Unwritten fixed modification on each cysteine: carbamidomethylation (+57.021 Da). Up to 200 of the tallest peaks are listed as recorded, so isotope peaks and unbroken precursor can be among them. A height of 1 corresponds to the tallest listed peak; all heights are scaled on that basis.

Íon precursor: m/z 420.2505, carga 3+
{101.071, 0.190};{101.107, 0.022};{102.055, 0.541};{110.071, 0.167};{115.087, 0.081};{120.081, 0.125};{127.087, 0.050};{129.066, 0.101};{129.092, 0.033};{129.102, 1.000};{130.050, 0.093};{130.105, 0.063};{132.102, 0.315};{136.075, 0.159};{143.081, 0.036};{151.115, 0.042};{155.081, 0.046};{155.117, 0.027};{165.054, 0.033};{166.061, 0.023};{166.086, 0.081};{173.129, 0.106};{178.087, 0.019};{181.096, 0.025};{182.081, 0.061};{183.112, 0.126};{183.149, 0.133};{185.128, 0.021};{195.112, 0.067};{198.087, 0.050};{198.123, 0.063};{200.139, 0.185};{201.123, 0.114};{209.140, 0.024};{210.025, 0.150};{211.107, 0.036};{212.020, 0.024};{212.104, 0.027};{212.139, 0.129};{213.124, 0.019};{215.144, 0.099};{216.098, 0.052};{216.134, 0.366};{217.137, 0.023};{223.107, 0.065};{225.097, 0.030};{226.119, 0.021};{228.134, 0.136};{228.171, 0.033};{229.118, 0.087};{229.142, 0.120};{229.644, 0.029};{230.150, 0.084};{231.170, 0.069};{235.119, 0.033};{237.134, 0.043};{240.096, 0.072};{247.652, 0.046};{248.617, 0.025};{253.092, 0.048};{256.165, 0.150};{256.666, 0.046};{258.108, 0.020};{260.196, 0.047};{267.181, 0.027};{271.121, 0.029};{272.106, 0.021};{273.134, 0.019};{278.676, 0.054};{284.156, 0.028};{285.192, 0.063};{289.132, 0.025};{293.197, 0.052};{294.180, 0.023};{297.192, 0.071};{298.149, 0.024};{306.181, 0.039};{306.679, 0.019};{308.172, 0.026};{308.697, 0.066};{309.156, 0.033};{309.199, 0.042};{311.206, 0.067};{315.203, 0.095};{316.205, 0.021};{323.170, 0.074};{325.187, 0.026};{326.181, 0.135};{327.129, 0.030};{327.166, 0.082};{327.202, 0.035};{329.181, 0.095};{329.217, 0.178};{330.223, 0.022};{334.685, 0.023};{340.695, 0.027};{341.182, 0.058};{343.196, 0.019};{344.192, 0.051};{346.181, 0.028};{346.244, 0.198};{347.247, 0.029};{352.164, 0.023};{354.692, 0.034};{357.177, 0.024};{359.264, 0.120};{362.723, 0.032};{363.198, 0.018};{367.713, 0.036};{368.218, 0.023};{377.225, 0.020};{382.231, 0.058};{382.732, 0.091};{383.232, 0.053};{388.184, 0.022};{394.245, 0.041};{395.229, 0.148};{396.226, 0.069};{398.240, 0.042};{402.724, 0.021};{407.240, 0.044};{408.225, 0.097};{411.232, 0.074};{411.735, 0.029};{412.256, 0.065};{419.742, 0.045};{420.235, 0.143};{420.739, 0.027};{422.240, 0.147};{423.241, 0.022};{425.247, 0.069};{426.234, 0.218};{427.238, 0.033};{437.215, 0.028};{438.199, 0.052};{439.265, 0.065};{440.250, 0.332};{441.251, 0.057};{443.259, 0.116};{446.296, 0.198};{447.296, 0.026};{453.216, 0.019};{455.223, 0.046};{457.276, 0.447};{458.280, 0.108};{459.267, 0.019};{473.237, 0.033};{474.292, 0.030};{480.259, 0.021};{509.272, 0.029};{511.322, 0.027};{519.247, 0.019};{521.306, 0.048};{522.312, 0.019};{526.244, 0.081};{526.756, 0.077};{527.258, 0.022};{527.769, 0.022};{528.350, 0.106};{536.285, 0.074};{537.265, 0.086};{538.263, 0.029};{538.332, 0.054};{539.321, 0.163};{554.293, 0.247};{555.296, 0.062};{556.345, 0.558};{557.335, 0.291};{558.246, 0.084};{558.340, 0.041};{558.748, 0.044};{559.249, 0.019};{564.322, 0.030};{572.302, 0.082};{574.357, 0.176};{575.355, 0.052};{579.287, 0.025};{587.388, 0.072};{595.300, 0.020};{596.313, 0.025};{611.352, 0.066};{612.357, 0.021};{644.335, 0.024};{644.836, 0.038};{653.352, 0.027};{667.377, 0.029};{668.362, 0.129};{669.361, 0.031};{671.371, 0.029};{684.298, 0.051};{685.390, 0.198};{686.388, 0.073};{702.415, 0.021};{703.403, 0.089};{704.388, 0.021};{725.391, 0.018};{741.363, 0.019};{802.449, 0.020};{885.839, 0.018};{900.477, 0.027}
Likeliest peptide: KTVQVEQSKVL
Assignment confidence: confident
Mods: none
Theoretical neutral mass: 1257.7293 Da
Mass error: +0.3 ppm
Explained intensity: 36%
Cleavages seen: 9 of 10
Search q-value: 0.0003
Protein's organism: Homo sapiens
Cleavage: one end was not made by the enzyme
Residues whose order the peaks leave open: K1-T2
Matched peaks:
| m/z | ion |
|---|---|
| 132.102 | y1 |
| 231.170 | y2 |
| 359.264 | y3 |
| 446.296 | y4 |
| 574.357 | y5 |
| 703.403 | y6 |
| 230.150 | b2 |
| 329.217 | b3 |
| 457.276 | b4 |
| 229.142 | b4^2 |
| 556.345 | b5 |
| 278.676 | b5^2 |
| 685.390 | b6 |
| 343.196 | b6^2 |
| 900.477 | b8 |
| 564.322 | b10^2 |
| 212.139 | b2-H2O |
| 213.124 | b2-NH3 |
| 311.206 | b3-H2O |
| 439.265 | b4-H2O |
| 440.250 | b4-NH3 |
| 538.332 | b5-H2O |
| 539.321 | b5-NH3 |
| 667.377 | b6-H2O |
| 668.362 | b6-NH3 |
| 334.685 | b6-NH3^2 |
| 101.107 | a1 |
| 528.350 | a5 |
| 297.192 | internal-SKV-H2O |
| 315.203 | internal-SKV |
| 326.181 | internal-QSK-H2O |
| 327.202 | internal-VQV |
| 329.181 | internal-TVQ |
| 344.192 | internal-QSK |
| 357.177 | internal-QVE |
| 443.259 | internal-QSKV |
| 473.237 | internal-EQSK |
| 101.071 | imm. Q |
| 102.055 | imm. E |
| 229.644 | b4^2 M+1 |
| 316.205 | internal-SKV M+1 |
| 330.223 | b3 M+1 |
| 441.251 | b4-NH3 M+1 |
| 447.296 | y4 M+1 |
| 458.280 | b4 M+1 |
| 669.361 | b6-NH3 M+1 |
| 686.388 | b6 M+1 |

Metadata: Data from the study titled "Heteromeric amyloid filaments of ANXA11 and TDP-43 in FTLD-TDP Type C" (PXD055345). The sample originates from Homo sapiens. The sample: material: prefrontal cortex, sarkosyl-insoluble filament extract; clinical group: FTLD-TDP type C; extract: sarkosyl-insoluble, chymotrypsin digest; fraction: 1. The sample was digested using chymotrypsin. Instrument used: Q Exactive Plus. Fragmentation used: HCD.